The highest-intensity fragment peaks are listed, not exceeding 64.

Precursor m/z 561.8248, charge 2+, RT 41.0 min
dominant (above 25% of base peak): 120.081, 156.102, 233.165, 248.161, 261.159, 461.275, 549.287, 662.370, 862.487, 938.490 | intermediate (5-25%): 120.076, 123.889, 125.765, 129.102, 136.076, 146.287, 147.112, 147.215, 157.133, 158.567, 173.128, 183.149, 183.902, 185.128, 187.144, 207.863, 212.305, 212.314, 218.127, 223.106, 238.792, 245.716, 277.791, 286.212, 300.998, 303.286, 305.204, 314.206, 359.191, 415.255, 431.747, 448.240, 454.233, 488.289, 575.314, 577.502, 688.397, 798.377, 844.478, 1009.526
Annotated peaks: 147.112 (y1 +K), 248.161 (y2 +T), 448.240 (y4 +AE), 549.287 (y5 +T), 662.370 (y6 +L), 862.487 (y7 +K(lac)), 431.747 (y7^2), 488.289 (y8^2 +L), 261.159 (b2 +FL), 461.275 (b3 +K(lac)), 129.102 (y1-H2O), 359.191 (y3-H2O), 844.478 (y7-H2O), 233.165 (a2), 286.212 (internal-LK(lac)-CO), 314.206 (internal-LK(lac)), 415.255 (internal-K(lac)LT), 120.081 (immonium F)
Best match: FLK(lac)LTAETK
Posterior probability: 90%
Calculated mass: 1121.6332 Da
Precursor error: +1.6 ppm
Share of listed intensity explained: 59%
Backbone bonds with an ion: 7 of 8
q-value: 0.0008
Protein: Succinate--CoA ligase [ADP/GDP-forming] subunit alpha, mitochondrial (LOC113205291, A0A6J1SBL9)
Observed mass: 1121.635 Da

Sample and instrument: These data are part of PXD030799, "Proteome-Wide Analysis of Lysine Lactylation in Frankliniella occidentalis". The sample comes from Frankliniella sp. BIOUG14947-G11. Sample conditions: material: whole insect; extract: anti-lactyllysine immunoaffinity enrichment. For digestion, trypsin was used. The instrument was Q Exactive HF, and the fragmentation method was HCD.